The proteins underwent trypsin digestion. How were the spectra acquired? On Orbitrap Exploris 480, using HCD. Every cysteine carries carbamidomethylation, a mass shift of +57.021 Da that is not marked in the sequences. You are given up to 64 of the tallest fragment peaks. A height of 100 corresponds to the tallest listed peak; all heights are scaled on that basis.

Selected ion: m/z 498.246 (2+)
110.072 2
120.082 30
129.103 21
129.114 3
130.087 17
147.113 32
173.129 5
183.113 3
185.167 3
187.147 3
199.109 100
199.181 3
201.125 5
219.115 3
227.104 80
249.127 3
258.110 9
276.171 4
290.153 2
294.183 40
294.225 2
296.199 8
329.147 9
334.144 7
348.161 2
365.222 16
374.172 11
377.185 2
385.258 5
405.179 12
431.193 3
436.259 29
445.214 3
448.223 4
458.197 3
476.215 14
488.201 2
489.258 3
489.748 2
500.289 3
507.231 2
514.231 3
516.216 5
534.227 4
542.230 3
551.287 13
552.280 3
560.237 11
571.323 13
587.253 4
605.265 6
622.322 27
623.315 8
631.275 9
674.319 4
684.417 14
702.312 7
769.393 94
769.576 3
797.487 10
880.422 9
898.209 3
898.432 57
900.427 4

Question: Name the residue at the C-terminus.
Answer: That is lysine (K).

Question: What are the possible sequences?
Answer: PEFADAAFK
Confidence: firm

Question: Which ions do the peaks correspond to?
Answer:
199.109 a2
769.393 y7
227.104 b2
898.432 y8
294.183 y2
147.113 y1
120.082 immonium F
436.259 y4
622.322 y6
129.103 y1-H2O
130.087 y1-NH3
365.222 y3
551.287 y5
405.179 int. FADA
560.237 b5
374.172 b3
880.422 y8-H2O
631.275 b6
329.147 int. ADAA
258.110 int. ADA
334.144 int. FAD
702.312 b7
276.171 y2-H2O
674.319 a7
542.230 b5-H2O
219.115 int. FA
445.214 b4
290.153 int. AAF

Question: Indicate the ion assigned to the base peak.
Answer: The m/z 199.109 peak is a2, meaning the first 2 residues (PE), charge 1+, minus CO.